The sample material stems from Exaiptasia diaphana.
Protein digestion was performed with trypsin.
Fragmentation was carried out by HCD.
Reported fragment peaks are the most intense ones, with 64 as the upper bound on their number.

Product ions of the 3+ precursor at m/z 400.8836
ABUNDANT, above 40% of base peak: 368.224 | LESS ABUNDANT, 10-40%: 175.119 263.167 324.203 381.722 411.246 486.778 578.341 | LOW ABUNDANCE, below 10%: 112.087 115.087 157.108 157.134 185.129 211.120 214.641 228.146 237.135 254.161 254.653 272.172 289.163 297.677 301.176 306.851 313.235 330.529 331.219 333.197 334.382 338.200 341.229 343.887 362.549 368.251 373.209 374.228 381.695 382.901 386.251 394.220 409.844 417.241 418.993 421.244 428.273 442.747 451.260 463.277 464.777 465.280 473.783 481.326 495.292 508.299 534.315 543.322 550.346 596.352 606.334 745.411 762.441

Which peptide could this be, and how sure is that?
LARPAS(+79.97)PPRR (confidence 0.99)

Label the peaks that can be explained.
112.087	imm. R-NH3
157.108	y1-H2O+
157.134	a2+
175.119	y1+
185.129	b2+
214.641	y3++
228.146	int. AR
254.161	int. RP
254.653	y4-NH3++
263.167	y4++
297.677	y5-H3PO4++
313.235	a3+
324.203	b3-NH3+
331.219	y2+
333.197	y6-H3PO4++
338.200	b7-H3PO4++
341.229	b3+
368.224	prec-H3PO4+++
381.722	y7-H3PO4++
411.246	y3-NH3+
428.273	y3+
464.777	b9-H3PO4++
495.292	y9-H3PO4++
508.299	y4-NH3+
578.341	b6-H3PO4+
762.441	y7-H3PO4+